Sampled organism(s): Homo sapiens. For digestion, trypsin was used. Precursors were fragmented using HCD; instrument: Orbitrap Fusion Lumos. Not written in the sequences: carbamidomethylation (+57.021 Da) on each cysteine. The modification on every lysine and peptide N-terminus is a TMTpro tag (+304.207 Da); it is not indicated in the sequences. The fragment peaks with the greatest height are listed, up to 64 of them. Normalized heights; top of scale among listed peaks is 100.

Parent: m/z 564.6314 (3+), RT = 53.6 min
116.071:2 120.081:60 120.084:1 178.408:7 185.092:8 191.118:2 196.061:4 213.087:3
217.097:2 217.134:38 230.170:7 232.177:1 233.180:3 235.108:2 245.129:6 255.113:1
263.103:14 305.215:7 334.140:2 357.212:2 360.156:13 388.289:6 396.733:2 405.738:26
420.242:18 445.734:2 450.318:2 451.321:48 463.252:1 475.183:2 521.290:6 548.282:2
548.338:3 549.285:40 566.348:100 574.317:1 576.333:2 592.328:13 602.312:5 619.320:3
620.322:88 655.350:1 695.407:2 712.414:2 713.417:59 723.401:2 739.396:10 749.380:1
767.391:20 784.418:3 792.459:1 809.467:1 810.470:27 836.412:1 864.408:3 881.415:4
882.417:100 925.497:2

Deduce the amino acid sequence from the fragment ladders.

At charge 3+, a precursor m/z of 564.6314 gives a neutral mass of 1690.872 Da.

Take water plus a proton (19.018) as the start and read the y series from the C-terminus:
y1 451.321: +432.303 = K(+304.21)
y2 566.348: +115.027 = D
y3 713.417: +147.069 = F
y4 810.470: +97.053 = P
y5 925.497: +115.027 = D
Beyond the last y ion, up to the whole peptide (MH+): 766.38 = a gap, left open

b series, read from the N-terminus, starting from a proton (1.007):
b1 420.242: +419.235 = D with the terminal +304.21
b2 549.285: +129.043 = E
b3 620.322: +71.037 = A
b4 767.391: +147.069 = F
b5 882.417: +115.026 = D

Peptide match DEAFDPFDK; calc. mass 1690.870 Da.

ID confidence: 0.99
Annotation:
- 120.081: immonium F
- 185.092: int. DP-CO
- 213.087: int. DP
- 217.134: int. PF-CO
- 235.108: int. FD-CO
- 245.129: int. PF
- 263.103: int. FD
- 305.215: tag ion
- 334.140: int. AFD
- 357.212: y3^2
- 360.156: int. FDP
- 396.733: y4-H2O^2
- 405.738: y4^2
- 420.242: b1
- 451.321: y1
- 463.252: y5^2
- 475.183: int. DPFD
- 521.290: a2
- 548.338: y2-H2O
- 549.285: b2
- 566.348: y2
- 592.328: a3
- 602.312: b3-H2O
- 620.322: b3
- 695.407: y3-H2O
- 713.417: y3
- 739.396: a4
- 749.380: b4-H2O
- 767.391: b4
- 792.459: y4-H2O
- 810.470: y4
- 864.408: b5-H2O
- 882.417: b5
- 925.497: y5